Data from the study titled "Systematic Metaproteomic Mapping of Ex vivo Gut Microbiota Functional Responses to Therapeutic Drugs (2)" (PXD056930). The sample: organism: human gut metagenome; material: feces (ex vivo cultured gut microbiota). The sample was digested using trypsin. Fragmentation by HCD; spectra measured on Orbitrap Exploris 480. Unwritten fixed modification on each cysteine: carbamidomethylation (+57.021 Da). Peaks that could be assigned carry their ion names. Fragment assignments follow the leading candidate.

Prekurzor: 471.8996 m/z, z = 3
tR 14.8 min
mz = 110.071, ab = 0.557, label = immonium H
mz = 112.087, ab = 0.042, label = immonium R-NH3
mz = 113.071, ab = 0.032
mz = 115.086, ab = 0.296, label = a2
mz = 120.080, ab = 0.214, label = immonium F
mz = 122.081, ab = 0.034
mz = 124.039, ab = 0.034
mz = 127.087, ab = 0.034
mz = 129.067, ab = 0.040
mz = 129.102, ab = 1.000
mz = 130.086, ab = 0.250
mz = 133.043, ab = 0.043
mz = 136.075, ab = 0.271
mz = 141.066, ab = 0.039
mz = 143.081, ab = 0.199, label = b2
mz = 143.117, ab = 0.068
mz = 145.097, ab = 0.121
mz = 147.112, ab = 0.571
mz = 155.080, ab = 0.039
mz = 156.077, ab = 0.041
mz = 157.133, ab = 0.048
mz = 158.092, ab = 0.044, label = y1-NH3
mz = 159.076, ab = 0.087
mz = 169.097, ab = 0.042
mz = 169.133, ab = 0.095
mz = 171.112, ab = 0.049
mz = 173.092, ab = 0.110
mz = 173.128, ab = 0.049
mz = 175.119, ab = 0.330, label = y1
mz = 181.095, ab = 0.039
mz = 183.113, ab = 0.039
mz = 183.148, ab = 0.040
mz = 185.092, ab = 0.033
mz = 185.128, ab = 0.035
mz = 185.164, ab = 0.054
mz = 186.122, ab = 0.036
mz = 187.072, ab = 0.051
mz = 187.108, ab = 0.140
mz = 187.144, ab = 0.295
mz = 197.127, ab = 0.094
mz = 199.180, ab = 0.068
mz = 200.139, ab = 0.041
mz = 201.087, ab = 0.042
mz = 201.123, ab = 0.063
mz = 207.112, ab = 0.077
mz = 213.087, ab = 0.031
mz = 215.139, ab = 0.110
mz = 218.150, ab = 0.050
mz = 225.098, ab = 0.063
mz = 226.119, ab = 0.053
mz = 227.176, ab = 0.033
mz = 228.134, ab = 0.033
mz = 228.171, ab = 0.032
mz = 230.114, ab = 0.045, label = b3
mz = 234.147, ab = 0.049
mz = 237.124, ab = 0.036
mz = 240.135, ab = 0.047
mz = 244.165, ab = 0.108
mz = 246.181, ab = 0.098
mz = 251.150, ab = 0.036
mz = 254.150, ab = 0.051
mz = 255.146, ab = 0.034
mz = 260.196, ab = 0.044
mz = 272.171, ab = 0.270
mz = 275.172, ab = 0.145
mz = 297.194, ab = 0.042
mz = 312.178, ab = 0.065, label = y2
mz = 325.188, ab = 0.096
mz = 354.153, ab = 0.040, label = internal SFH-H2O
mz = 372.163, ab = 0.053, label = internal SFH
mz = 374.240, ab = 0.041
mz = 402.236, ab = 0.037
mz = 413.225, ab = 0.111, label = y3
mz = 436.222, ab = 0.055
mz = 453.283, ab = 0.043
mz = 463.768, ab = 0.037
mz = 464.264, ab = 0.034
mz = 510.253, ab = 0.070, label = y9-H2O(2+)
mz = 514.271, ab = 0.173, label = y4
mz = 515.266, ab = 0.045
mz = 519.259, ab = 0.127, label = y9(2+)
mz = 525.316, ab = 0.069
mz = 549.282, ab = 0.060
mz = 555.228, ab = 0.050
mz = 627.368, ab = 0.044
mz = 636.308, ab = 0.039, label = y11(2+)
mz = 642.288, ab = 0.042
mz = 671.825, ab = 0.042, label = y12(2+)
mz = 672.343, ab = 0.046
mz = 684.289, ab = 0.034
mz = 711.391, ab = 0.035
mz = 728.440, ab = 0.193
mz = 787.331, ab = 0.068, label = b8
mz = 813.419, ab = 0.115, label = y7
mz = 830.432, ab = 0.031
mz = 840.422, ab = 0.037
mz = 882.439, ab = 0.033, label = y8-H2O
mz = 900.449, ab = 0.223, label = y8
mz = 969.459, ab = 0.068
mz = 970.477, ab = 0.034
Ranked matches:
1. AASFHSGEITTHR (0.99)
Mods: none | Formula: C60H92N20O20 | Precursor mass error: -1.9 ppm | Intensity explained: 30% | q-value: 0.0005 | Neutral mass: 1412.677 Da | Order taken from the database: G7-E8